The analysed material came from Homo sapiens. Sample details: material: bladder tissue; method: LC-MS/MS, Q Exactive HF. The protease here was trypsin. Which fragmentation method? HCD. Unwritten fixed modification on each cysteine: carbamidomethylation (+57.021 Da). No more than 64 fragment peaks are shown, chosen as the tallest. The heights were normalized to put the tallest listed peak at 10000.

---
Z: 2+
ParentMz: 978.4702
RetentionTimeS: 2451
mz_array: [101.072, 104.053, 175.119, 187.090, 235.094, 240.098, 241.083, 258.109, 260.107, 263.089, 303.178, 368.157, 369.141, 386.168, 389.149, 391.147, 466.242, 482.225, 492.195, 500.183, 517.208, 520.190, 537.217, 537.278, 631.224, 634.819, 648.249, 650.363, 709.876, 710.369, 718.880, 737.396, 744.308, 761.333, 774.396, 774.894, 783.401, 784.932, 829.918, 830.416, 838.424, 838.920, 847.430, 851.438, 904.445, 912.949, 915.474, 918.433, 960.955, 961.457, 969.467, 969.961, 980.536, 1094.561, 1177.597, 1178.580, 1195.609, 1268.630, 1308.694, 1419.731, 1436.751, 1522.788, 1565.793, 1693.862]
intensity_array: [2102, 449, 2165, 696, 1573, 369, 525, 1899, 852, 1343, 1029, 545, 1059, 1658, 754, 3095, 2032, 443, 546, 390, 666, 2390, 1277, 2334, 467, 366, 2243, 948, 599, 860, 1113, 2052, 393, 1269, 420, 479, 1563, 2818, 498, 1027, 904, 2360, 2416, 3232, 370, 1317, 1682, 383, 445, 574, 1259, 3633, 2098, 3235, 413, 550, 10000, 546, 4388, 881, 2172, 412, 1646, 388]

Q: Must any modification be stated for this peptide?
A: No, nothing to report.

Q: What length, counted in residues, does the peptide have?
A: Its length is 16 residues.

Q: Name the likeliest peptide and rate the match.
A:
#1 MMQEQITDKNSLAYQR (confident)

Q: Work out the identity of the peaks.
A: 175.119 [y1 +R]; 303.178 [y2 +Q]; 466.242 [y3 +Y]; 537.278 [y4 +A]; 650.363 [y5 +L]; 737.396 [y6 +S]; 851.438 [y7 +N]; 1094.561 [y9 +DK]; 1195.609 [y10 +T]; 1308.694 [y11 +I]; 1436.751 [y12 +Q]; 718.880 [y12++]; 1565.793 [y13 +E]; 783.401 [y13++]; 1693.862 [y14 +Q]; 847.430 [y14++]; 912.949 [y15++ +M]; 263.089 [b2 +MM]; 391.147 [b3 +Q]; 520.190 [b4 +E]; 648.249 [b5 +Q]; 761.333 [b6 +I]; 1177.597 [y10-H2O]; 1178.580 [y10-NH3]; 1419.731 [y12-NH3]; 709.876 [y12-H2O++]; 710.369 [y12-NH3++]; 774.396 [y13-H2O++]; 774.894 [y13-NH3++]; 838.424 [y14-H2O++]; 838.920 [y14-NH3++]; 904.445 [y15-NH3++]; 631.224 [b5-NH3]; 744.308 [b6-NH3]; 235.094 [a2]; 492.195 [a4]; 969.467 [precursor-H2O++]; 969.961 [precursor-NH3++]; 240.098 [internal-QE-H2O]; 258.109 [internal-QE]; 260.107 [internal-MQ]; 368.157 [internal-QEQ-H2O]; 386.168 [internal-QEQ]; 389.149 [internal-MQE]; 517.208 [internal-MQEQ]; 101.072 [immonium Q]; 104.053 [immonium M]

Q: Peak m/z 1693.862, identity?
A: You are looking at y14 at m/z 1693.862, which corresponds to the last 14 residues (QEQITDKNSLAYQR), charge 1+.

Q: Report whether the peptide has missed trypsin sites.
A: Number missed: 1, directly after K9.